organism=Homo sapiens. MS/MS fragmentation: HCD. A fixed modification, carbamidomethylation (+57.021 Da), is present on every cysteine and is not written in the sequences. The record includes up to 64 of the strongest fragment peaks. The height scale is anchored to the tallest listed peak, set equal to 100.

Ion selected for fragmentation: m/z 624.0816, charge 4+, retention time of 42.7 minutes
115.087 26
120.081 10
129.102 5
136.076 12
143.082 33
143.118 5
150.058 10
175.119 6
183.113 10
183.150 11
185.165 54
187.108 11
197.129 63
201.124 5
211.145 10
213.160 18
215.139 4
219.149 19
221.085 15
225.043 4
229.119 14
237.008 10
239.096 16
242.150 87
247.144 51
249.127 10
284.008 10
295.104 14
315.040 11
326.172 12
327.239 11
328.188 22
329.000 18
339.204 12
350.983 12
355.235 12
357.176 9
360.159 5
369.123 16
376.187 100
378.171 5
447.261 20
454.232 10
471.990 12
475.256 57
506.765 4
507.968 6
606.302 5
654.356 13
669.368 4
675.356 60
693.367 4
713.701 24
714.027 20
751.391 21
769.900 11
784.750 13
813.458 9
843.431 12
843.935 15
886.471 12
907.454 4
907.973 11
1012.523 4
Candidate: AAVIDPLQFHM(+15.99)GVERPGVTNVAR (very likely, 90%)
Elemental formula: C109H177N33O32S
Calculated mass: 2492.2958 Da
Mass error: +0.6 ppm
Ions assigned: 115.09 [a2], 120.08 [Imm-F], 143.08 [b2], 175.12 [y1], 242.15 [b3], 326.17 [IDP internal], 327.24 [a4], 328.19 [VID internal], 339.20 [PLQ internal], 355.24 [b4], 454.23 [DPLQ internal], 675.36 [y18 3+], 713.70 [y19 3+], 751.39 [y20 3+], 769.90 [y14 2+], 813.46 [y8], 843.43 [y15 2+], 843.94 [y15 2+ isotope], 907.45 [y16 2+], 1012.52 [y18 2+]